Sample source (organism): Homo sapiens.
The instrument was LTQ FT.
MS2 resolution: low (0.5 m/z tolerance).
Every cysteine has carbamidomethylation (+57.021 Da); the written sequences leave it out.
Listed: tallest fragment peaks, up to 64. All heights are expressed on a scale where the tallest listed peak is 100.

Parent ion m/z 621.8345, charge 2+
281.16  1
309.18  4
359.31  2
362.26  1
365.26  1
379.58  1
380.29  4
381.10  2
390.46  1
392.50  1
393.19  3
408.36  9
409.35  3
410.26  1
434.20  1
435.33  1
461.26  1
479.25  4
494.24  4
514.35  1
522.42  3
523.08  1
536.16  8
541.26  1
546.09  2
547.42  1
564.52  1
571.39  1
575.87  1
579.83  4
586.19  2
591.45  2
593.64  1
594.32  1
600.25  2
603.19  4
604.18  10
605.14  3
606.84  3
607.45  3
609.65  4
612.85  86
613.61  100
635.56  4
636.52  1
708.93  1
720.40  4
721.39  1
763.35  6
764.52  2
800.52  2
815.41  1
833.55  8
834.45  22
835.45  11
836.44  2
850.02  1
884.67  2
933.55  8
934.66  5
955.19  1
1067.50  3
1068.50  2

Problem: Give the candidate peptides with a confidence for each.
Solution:
1. S[Phospho]KLANILFTR 99%

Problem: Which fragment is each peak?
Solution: {"536.16": "y4", "763.35": "y6", "834.45": "y7", "612.85": "prec-18(2+)", "613.61": "prec-17(2+)", "764.52": "y6 iso1", "835.45": "y7 iso1"}

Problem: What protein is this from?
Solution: Retinol dehydrogenase 14 (RDH14, Q9HBH5), residues 220 to 229.

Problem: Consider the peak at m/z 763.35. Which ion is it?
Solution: The peak at m/z 763.35 is the ion y6, which here means the last 6 residues (NILFTR), charge 1+.

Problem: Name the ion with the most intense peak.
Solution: The m/z 613.61 peak is prec-17(2+), meaning the whole peptide after loss of ammonia.

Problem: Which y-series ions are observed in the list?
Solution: y4, y6 and y7.